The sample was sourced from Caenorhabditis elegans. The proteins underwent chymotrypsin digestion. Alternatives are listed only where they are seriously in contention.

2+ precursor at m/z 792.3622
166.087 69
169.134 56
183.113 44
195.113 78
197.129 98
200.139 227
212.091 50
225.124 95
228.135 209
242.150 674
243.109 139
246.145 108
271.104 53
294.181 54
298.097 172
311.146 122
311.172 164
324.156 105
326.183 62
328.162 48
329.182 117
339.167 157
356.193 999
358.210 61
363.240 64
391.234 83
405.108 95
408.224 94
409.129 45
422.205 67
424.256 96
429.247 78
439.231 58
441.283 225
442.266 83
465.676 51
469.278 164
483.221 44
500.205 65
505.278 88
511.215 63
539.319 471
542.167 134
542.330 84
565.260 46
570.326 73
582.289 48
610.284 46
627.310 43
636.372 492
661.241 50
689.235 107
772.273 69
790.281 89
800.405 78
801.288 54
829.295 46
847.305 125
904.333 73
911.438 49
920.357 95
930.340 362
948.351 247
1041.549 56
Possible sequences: {"HC(cam)EDFTGTPPPVNL": 0.99}
Mass error: +0.8 ppm
Cleavages seen: 9 of 13
Protein match: Short/branched chain specific acyl-CoA dehydrogenase, mitochondrial (acdh-1, H2KZG6)
Location: 34-47
Species: Caenorhabditis elegans
Termini: one end was not made by the enzyme
Residues whose order the peaks leave open: H1-C2, E3-D4, P11-V12, N13-L14
What each peak is:
166.087 69 ?
169.134 56 ?
183.113 44 ?
195.113 78 ?
197.129 98 ?
200.139 227 ?
212.091 50 ?
225.124 95 ?
228.135 209 y2-H2O
242.150 674 ?
243.109 139 ?
246.145 108 y2
271.104 53 ?
294.181 54 PPV internal
298.097 172 b2
311.146 122 ?
311.172 164 PVN internal
324.156 105 ?
326.183 62 ?
328.162 48 ?
329.182 117 ?
339.167 157 ?
356.193 999 ?
358.210 61 ?
363.240 64 ?
391.234 83 PPPV internal
405.108 95 C(cam)ED internal
408.224 94 PPVN internal
409.129 45 b3-H2O
422.205 67 ?
424.256 96 y4-H2O
429.247 78 ?
439.231 58 ?
441.283 225 ?
442.266 83 y4
465.676 51 b8-H2O 2+
469.278 164 ?
483.221 44 ?
500.205 65 ?
505.278 88 PPPVN internal
511.215 63 ?
539.319 471 y5
542.167 134 b4
542.330 84 ?
565.260 46 ?
570.326 73 ?
582.289 48 ?
610.284 46 ?
627.310 43 ?
636.372 492 y6
661.241 50 a5
689.235 107 b5
772.273 69 b6-H2O
790.281 89 b6
800.405 78 ?
801.288 54 ?
829.295 46 b7-H2O
847.305 125 b7
904.333 73 ?
911.438 49 ?
920.357 95 a8
930.340 362 b8-H2O
948.351 247 b8
1041.549 56 ?